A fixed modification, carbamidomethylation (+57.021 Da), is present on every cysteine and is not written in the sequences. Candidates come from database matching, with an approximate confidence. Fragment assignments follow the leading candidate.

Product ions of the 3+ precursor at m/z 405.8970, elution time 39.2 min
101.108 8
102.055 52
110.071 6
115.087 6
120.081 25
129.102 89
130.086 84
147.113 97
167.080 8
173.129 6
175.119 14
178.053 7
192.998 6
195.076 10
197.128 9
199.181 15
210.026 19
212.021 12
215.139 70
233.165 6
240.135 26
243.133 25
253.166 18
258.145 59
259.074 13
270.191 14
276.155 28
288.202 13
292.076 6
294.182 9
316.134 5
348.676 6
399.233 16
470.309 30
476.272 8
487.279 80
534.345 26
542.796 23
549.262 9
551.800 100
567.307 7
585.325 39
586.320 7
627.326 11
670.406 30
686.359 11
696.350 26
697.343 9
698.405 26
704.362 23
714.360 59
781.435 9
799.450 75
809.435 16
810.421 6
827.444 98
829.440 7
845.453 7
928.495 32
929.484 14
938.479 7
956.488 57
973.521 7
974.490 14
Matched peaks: 101.108 = imm(K), 102.055 = imm(E), 129.102 = y1-18, 130.086 = y1-17, 147.113 = y1, 215.139 = a2, 243.133 = b2, 258.145 = y2-18, 270.191 = int. LR, 276.155 = y2, 316.134 = int. PMS, 399.233 = int. ELR, 476.272 = y4, 487.279 = y8(2+), 542.796 = y9-18(2+), 551.800 = y9(2+), 686.359 = y6-18, 704.362 = y6, 799.450 = a7, 809.435 = b7-18, 810.421 = b7-17, 827.444 = b7
Putative peptide: IELRPMSIEK, 99%
PTMs: none
Calculated mass: 1214.6693 Da
Intensity explained: 59%
Cleavages seen: 7 of 9
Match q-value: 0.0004
Order not fixed by the main ion series: L3-R4, P5-M6

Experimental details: The peptides result from digestion with trypsin. Spectra were acquired by HCD fragmentation; the instrument was Q Exactive.